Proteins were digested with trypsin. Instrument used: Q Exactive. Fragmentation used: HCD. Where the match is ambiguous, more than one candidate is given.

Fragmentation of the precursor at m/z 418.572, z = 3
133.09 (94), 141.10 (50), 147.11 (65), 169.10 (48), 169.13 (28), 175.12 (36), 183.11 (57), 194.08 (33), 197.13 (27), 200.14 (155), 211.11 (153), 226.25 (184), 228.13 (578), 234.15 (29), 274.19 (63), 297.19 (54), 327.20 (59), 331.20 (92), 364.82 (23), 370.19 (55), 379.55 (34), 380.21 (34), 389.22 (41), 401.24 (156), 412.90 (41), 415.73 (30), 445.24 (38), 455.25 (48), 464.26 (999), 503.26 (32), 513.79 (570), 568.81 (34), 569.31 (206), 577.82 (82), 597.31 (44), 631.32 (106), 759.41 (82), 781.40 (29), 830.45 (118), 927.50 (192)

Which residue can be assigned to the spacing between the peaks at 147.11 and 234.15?
Between the peaks lies a gap of 87.04, matching serine (S), for which the residue mass is 87.03.

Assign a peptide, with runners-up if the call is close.
* VQVPAKWNPSK: confident, 99%

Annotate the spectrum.
y8^2+ 464.26, b2 228.13, y9^2+ 513.79, y10-NH3^2+ 569.31, y8 927.50, a2 200.14, b2-NH3 211.11, y7 830.45, y5 631.32, y3 331.20, y10^2+ 577.82, y6 759.41, y1 147.11, b3 327.20, PAK internal 297.19, PA-CO internal 141.10, PA internal 169.10, y8-H2O^2+ 455.25, PAKWN internal 597.31, parent-NH3^3+ 412.90, y4 445.24, y10-H2O^2+ 568.81, y6^2+ 380.21, y7^2+ 415.73, y2 234.15, VP-CO internal 169.13, VP internal 197.13

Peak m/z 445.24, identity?
You are looking at y4 at m/z 445.24, which corresponds to the last 4 residues (NPSK), charge 1+.

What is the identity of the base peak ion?
m/z 464.26 is due to y8^2+, that is, the last 8 residues (PAKWNPSK), charge 2+.

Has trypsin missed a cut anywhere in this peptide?
Missed after K6; count 1.